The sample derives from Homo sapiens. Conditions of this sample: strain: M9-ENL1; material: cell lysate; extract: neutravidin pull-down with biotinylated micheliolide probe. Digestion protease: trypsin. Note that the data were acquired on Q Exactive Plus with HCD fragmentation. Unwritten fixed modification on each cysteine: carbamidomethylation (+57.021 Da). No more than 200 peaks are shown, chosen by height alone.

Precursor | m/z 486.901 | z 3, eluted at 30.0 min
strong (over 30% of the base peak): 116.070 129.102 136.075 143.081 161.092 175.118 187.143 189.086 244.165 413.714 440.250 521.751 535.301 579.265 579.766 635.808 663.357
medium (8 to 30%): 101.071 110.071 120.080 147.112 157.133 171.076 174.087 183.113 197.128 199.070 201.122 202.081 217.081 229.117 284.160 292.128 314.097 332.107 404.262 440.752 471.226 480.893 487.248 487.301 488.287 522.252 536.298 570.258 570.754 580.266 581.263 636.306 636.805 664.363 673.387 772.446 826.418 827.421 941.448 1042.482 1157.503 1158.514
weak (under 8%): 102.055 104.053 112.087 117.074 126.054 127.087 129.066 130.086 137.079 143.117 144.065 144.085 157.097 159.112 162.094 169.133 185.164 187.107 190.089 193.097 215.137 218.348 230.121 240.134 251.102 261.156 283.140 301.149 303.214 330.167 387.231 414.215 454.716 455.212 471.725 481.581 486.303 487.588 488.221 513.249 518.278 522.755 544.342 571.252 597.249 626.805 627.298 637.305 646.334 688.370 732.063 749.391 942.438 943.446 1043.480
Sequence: STLDTDYQMTKR [99%]
Modified residues: none | Elemental formula: C60H99N17O23S | Explained intensity: 62% | Bond coverage: 10 of 11 | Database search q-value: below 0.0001 | Source protein: Adenosine deaminase (ADA, P00813) | Protein positions: 302-313 | Protein's organism: Homo sapiens | Observed mass: 1457.681 Da
Labelled peaks: 101.071 imm Q | 104.053 imm M | 112.087 imm R-NH3 | 136.075 imm Y | 137.079 imm Y M+1 | 161.092 a2 | 162.094 a2 M+1 | 171.076 b2-H2O | 175.118 y1 | 187.143 internal-TL-CO | 189.086 b2 | 190.089 b2 M+1 | 197.128 internal-TL-H2O | 199.070 internal-DT-H2O | 201.122 internal-LD-CO | 215.137 internal-TL | 217.081 internal-DT | 229.117 internal-LD | 230.121 internal-LD M+1 | 284.160 b3-H2O | 292.128 internal-YQ | 303.214 y2 | 314.097 internal-DTD-H2O | 330.167 internal-TLD | 332.107 internal-DTD | 387.231 y3-NH3 | 404.262 y3 | 413.714 y6^2 | 414.215 y6^2 M+1 | 471.226 y7^2 | 471.725 y7^2 M+1 | 480.893 precursor-H2O^3 | 518.278 y4-NH3 | 521.751 y8^2 | 522.252 y8^2 M+1 | 522.755 y8^2 M+2 | 535.301 y4 | 570.258 y9-H2O^2 | 579.265 y9^2 | 579.766 y9^2 M+1 | 580.266 y9^2 M+2 | 626.805 y10-H2O^2 | 627.298 y10-NH3^2 | 635.808 y10^2 | 636.306 y10^2 M+1 | 636.805 y10^2 M+2 | 637.305 y10^2 M+3 | 646.334 y5-NH3 | 663.357 y5 | 664.363 y5 M+1 | 826.418 y6 | 827.421 y6 M+1 | 941.448 y7